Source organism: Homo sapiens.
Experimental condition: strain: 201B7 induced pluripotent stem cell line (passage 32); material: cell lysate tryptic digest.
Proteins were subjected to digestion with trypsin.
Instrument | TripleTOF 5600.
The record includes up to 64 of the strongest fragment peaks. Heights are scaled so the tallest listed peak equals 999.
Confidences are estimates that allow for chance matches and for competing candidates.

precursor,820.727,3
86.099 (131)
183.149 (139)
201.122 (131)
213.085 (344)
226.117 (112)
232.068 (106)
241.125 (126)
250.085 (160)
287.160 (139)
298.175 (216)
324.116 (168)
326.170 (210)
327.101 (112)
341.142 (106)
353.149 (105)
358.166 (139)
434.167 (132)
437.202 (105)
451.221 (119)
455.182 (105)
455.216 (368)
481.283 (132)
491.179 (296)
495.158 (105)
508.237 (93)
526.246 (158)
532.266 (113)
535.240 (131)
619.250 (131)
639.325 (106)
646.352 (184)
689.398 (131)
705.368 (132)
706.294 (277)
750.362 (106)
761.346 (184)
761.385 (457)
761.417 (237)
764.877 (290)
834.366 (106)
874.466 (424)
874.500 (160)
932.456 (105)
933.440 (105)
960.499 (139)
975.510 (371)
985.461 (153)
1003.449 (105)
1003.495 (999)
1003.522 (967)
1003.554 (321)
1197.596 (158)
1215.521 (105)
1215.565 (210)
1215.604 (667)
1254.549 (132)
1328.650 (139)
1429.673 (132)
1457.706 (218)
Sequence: RFQTIDIEPDIEALLSQGPSC[Carbamidomethyl]A, strong
Modifications: carbamidomethylation on C21 | Formula: C106H170N28O37S | Monoisotopic mass: 2459.2002 Da | Explained intensity: 53% | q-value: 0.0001 | Source protein: Glutathione peroxidase 1 (GPX1, P07203) | Taxon: Homo sapiens | Neutral mass: 2459.159 Da | Order taken from the database: R1-D6, P9-D10, I11-E12, Q17-G18, P19-S20, C21-A22
Peak identities:
250.085,y2
434.167,y4
619.250,y6
706.294,y7
932.456,y9
1003.495,y10
761.385,b6
874.466,b7
1003.522,b8
1215.604,b10
1457.706,b12
764.877,b13^2
985.461,y10-H2O
1197.596,b10-H2O
201.122,internal LS
213.085,internal PD
326.170,internal PDI
455.216,internal DIEP
526.246,internal PDIEA
86.099,immonium L/I